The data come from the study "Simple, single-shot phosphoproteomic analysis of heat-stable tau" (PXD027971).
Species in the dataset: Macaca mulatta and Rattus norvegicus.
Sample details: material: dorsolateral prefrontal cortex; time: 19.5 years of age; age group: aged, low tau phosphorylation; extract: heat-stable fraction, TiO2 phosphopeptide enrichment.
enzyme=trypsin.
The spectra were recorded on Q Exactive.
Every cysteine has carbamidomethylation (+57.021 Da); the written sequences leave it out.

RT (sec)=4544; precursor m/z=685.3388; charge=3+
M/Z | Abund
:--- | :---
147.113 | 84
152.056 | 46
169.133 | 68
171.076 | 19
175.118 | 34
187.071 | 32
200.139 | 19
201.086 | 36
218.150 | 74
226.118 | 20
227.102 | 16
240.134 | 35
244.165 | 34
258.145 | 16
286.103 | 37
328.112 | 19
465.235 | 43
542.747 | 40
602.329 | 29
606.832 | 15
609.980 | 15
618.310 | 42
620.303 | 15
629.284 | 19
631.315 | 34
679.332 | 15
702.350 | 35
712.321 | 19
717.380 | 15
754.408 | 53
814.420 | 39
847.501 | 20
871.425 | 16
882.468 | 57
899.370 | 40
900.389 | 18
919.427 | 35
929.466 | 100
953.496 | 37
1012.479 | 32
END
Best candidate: (-17.03)-QDTQEKEGILPERAEEAK (highly likely)
Mods: cyclisation to pyroglutamate on the N-terminus | Bond coverage: 6 of 17 | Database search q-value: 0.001 | Neutral mass: 2052.995 Da
Peaks accounted for: y1 = 147.113 | y2-H2O = 200.139 | y2 = 218.150 | b3 = 328.112 | y8^2 = 465.235 | y11^2 = 606.832 | p-H2O^3 = 679.332 | internal PERAEE = 712.321 | b8 = 899.370 | y8 = 929.466